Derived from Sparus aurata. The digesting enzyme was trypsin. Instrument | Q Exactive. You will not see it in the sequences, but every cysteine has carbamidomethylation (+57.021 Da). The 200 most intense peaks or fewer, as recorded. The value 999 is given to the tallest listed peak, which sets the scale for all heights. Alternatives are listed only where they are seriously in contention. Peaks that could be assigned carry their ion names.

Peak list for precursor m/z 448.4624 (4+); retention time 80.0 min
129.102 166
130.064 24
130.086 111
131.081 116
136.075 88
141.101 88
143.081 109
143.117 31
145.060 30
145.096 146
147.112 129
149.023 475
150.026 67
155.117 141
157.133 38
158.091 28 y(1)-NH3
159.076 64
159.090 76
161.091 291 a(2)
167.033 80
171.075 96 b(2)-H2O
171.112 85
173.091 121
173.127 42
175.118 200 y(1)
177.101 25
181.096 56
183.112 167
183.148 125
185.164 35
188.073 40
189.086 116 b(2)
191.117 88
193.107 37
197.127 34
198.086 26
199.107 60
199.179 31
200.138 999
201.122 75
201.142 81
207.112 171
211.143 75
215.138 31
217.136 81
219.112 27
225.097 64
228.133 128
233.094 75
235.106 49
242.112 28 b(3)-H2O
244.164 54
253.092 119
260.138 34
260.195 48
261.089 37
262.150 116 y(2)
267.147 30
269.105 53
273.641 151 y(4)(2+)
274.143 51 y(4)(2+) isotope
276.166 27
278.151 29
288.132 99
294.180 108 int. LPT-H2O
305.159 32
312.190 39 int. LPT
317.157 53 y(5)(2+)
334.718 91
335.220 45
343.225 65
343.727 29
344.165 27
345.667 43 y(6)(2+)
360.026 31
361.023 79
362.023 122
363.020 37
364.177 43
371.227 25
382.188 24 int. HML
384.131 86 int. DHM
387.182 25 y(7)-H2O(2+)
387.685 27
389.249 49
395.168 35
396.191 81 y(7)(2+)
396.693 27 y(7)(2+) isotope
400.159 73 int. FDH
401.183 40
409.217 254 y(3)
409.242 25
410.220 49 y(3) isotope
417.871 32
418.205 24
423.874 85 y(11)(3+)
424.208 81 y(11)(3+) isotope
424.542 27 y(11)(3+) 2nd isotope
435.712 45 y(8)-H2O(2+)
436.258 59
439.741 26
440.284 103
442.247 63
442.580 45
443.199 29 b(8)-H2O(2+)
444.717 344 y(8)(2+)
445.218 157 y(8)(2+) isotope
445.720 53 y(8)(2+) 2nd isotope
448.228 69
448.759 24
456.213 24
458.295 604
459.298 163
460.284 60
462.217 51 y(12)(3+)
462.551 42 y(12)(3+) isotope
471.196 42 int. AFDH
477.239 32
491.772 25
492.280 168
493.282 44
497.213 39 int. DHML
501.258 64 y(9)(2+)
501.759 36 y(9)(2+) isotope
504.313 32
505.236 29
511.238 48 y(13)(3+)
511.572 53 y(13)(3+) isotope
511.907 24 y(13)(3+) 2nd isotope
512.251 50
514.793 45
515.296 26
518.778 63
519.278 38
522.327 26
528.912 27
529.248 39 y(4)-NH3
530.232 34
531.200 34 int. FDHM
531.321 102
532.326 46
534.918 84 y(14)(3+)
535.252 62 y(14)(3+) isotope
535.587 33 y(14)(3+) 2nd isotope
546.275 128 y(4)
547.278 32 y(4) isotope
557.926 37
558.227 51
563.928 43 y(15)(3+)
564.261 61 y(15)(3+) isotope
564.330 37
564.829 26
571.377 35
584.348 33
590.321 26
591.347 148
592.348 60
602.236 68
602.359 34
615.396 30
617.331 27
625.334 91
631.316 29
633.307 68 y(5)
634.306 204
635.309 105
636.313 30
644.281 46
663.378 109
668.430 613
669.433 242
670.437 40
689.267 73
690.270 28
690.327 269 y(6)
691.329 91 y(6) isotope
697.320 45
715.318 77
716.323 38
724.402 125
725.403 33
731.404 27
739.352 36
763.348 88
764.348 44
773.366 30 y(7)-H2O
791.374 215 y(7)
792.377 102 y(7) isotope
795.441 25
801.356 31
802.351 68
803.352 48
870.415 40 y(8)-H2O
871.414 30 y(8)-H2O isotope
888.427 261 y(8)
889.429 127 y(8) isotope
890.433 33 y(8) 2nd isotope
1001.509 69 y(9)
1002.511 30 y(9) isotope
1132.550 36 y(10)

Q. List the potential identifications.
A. TSAFDHMLPTGSHFSR [very high]